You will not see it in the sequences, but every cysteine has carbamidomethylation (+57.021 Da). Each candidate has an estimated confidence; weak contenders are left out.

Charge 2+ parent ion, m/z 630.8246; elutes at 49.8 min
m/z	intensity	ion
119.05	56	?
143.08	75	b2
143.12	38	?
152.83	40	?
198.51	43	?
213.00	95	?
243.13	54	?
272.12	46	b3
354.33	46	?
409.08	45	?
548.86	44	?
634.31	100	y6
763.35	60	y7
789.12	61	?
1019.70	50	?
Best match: AAELLEGLDSSR
How sure: 0.90
Intensity explained: 33%
Backbone bonds with an ion: 4 of 11
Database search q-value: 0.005

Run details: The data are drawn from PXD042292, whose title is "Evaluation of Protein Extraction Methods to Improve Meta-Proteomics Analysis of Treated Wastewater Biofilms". Protease: trypsin. MS instrument: Q Exactive HF.